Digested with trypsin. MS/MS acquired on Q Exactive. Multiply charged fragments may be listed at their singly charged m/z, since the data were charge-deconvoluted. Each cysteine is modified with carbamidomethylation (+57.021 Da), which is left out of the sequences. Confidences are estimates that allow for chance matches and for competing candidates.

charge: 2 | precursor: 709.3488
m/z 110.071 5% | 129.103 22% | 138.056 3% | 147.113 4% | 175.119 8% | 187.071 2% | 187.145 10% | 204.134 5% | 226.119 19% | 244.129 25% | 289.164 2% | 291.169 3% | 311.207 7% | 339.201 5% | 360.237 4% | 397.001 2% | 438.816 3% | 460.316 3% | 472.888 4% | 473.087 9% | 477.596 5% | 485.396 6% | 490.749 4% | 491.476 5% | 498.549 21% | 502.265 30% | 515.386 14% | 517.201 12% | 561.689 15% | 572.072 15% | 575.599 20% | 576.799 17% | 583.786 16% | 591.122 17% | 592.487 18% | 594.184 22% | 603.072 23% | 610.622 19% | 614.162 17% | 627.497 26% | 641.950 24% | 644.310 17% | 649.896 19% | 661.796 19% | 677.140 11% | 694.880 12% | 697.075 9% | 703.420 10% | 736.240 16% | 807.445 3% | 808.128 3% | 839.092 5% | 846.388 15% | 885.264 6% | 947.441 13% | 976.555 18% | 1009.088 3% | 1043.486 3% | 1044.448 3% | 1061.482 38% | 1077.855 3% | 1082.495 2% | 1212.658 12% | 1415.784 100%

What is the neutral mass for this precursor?
Multiplying (m/z − 1.00728) by 2 gives a neutral mass of 1416.683 Da.

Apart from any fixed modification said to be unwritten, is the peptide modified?
No modification to report.

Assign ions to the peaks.
147.113 (y1+ +K), 204.134 (y2+ +G), 291.169 (y3+ +S), 502.265 (y5+ +PN), 846.388 (y8+ +SEQ), 947.441 (y9+ +T), 1061.482 (y10+ +N), 244.129 (b3+ +AAT), 129.103 (y1-H2O+), 1043.486 (y10-H2O+), 1044.448 (y10-NH3+), 226.119 (b3-H2O+), 339.201 (b4-H2O+)

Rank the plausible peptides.
AATINTSEQPNSGK (confident, 99%)